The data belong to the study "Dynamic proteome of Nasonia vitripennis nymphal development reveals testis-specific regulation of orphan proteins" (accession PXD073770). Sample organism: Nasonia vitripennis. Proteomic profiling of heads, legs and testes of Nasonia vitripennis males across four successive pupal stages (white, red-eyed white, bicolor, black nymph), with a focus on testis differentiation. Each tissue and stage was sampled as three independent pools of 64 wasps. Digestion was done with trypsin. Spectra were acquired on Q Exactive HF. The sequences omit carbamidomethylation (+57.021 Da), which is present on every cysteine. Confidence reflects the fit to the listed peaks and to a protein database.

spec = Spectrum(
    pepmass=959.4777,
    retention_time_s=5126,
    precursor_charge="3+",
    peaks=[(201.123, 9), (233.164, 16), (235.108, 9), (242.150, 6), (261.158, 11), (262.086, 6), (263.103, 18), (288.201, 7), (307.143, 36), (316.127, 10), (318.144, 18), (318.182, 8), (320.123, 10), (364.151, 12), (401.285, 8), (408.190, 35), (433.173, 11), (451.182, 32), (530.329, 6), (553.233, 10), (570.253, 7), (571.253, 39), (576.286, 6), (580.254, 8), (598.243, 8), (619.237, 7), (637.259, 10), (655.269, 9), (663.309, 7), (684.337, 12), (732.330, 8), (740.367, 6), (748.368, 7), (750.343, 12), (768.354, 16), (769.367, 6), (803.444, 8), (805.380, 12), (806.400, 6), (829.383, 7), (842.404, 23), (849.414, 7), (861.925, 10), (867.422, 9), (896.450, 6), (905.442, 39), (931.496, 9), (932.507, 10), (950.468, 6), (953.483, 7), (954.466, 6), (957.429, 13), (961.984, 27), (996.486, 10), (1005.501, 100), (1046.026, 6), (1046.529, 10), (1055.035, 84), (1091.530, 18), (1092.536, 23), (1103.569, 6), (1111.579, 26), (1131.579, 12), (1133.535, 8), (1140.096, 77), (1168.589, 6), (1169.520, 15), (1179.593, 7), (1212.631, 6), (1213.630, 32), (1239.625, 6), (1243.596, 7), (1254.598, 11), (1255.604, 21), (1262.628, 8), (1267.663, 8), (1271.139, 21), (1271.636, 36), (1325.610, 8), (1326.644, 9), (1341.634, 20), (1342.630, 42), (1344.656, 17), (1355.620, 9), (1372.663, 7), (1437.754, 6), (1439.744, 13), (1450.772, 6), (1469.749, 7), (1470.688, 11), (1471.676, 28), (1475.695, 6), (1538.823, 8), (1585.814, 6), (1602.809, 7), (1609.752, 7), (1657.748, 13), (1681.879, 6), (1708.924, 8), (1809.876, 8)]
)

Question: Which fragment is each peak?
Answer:
- 307.143: y2+ +CK
- 408.190: y3+ +T
- 571.253: y4+ +Y
- 684.337: y5+ +I
- 842.404: y7+ +SA
- 957.429: y8+ +D
- 1169.520: y10+ +PD
- 1325.610: y11+ +R
- 663.309: y11++
- 748.368: y13++ +GL
- 1609.752: y14+ +N
- 805.380: y14++
- 861.925: y15++ +I
- 1809.876: y16+ +S
- 905.442: y16++
- 961.984: y17++ +L
- 1005.501: y18++ +S
- 1055.035: y19++ +V
- 1111.579: y20++ +L
- 1140.096: y21++ +G
- 1213.630: y22++ +F
- 1271.139: y23++ +D
- 1344.656: y24++ +F
- 451.182: b4+
- 598.243: b5+ +F
- 655.269: b6+ +G
- 768.354: b7+ +L
- 867.422: b8+ +V
- 954.466: b9+ +S
- 1267.663: b12+ +LSI
- 896.450: y16-H2O++
- 996.486: y18-H2O++
- 1046.026: y19-H2O++
- 1046.529: y19-NH3++
- 1131.579: y21-NH3++
- 1262.628: y23-NH3++
- 318.144: b3-H2O+
- 433.173: b4-H2O+
- 637.259: b6-H2O+
- 750.343: b7-H2O+
- 849.414: b8-H2O+
- 570.253: a5+
- 953.483: p-H2O+++
- 201.123: int. SL
- 235.108: int. FD-CO
- 262.086: int. TC
- 263.103: int. FD
- 318.182: int. FGL
- 320.123: int. DFG
- 364.151: int. TFD
- 1271.636: y23++ 13C

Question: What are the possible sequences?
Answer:
* STFDFGLVSLSINGLRPDDSAIYTCK, probability 0.99